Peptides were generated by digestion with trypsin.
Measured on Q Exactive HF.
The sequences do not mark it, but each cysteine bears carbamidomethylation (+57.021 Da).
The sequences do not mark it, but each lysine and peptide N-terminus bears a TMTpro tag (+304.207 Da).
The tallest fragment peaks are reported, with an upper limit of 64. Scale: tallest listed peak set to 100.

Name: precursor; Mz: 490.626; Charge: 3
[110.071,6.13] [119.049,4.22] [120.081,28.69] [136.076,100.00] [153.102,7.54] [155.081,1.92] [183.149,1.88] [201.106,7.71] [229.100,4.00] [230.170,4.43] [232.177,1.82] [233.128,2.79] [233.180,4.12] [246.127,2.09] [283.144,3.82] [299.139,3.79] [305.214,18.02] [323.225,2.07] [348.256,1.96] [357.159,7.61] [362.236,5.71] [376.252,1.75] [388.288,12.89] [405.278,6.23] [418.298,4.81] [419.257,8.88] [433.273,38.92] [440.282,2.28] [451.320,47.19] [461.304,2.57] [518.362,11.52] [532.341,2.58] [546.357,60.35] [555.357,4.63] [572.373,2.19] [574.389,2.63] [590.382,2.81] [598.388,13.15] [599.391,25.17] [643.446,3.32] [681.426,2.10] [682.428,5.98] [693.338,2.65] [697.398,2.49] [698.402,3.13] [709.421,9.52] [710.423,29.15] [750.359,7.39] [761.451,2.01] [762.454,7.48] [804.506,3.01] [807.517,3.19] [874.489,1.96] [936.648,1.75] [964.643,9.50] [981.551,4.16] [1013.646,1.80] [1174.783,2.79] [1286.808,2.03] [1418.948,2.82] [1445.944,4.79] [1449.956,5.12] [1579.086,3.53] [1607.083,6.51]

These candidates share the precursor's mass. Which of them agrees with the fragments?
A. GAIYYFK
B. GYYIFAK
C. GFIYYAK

A
Number of matched b and y ions: 7 for A, 2 for B and 2 for C.

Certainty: 99%
Fragment assignments: 120.081: imm F; 136.076: imm Y; 305.214: cleaved tag; 362.236: b1; 405.278: a2; 433.273: b2; 451.320: y1; 518.362: a3; 546.357: b3; 598.388: y2; 681.426: a4; 709.421: b4; 761.451: y3